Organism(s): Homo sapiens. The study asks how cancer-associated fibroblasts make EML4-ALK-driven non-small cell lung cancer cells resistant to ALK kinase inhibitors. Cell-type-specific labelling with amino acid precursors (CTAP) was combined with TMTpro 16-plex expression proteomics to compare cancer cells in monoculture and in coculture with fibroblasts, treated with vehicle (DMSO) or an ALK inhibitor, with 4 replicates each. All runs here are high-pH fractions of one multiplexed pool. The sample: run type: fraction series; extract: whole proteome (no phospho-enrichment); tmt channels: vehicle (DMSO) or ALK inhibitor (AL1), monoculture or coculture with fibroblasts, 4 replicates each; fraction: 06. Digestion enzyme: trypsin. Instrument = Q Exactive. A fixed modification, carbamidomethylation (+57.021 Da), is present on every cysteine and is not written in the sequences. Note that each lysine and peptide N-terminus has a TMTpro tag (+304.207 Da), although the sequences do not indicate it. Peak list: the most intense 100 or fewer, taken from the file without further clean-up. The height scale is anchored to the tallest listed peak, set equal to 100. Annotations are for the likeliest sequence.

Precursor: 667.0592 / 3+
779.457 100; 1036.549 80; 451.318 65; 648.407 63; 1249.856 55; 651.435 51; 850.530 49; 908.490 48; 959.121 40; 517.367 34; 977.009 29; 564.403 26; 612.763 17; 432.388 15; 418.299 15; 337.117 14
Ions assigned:
y1	451.318
y2	564.403
y3	651.435
y5	850.530
b1	418.299
b2	517.367
b3	648.407
b5	908.490
b6	1036.549
Assignment: LVMMEQIAQSLK, confident
Molecular formula: C76[13C]14H157N17[15N]4O24S2
Calculated mass: 1998.1503 Da
Precursor error: +2.7 ppm
Intensity explained: 62%
Bond coverage: 9 of 11
Organism: Homo sapiens
Neutral mass: 1998.156 Da